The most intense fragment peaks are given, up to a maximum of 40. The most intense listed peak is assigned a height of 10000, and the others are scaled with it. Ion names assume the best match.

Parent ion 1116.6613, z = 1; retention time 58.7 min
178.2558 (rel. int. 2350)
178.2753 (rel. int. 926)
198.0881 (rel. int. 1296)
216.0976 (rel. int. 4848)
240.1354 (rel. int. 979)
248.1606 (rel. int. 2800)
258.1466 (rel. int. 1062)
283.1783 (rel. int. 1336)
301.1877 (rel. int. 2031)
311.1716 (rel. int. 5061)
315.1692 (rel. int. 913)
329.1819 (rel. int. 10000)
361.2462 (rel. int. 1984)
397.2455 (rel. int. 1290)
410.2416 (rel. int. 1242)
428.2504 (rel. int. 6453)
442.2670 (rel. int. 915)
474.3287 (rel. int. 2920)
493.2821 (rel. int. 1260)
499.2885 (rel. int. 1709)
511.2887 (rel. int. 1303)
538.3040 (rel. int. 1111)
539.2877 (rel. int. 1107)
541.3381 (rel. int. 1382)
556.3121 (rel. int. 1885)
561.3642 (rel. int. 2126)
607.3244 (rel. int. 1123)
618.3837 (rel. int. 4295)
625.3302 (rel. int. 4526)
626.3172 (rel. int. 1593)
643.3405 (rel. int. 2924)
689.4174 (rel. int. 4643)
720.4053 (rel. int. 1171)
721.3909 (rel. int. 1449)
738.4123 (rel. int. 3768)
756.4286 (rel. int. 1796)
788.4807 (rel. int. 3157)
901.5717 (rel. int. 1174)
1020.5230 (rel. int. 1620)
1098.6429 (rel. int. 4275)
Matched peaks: {"248.1606": "y2 +TK", "361.2462": "y3 +I", "474.3287": "y4 +L", "561.3642": "y5 +S", "618.3837": "y6 +G", "689.4174": "y7 +A", "788.4807": "y8 +V", "901.5717": "y9 +I", "216.0976": "b2 +NT", "329.1819": "b3 +I", "428.2504": "b4 +V", "499.2885": "b5 +A", "556.3121": "b6 +G", "643.3405": "b7 +S", "756.4286": "b8 +L", "538.3040": "b6-H2O", "539.2877": "b6-NH3", "625.3302": "b7-H2O", "626.3172": "b7-NH3", "738.4123": "b8-H2O", "301.1877": "a3", "1098.6429": "precursor-H2O", "240.1354": "int(GSL-H2O)", "258.1466": "int(GSL)", "315.1692": "int(VAGS)"}
Proposed sequence: NTIVAGSLITK
Confidence: very strong
PTMs: none
Molecular formula: C49H89N13O16
Theoretical neutral mass: 1115.6550 Da
Precursor mass error: -0.9 ppm
Bond coverage: 8 of 10
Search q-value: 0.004
From protein: Pre-mRNA-processing factor 40 homolog A (PRPF40A, O75400)
Residues: 223-233
Protein's organism: Homo sapiens
Precursor neutral mass: 1115.654 Da
Order not shown by the fragments: N1-T2, T10-K11

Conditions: The analysed material came from Homo sapiens. Sample details: clinical group: acute myeloid leukemia; extract: HLA-bound peptides (immunoprecipitation). No protease digestion was performed before the peptides were measured. Fragmentation was done with HCD.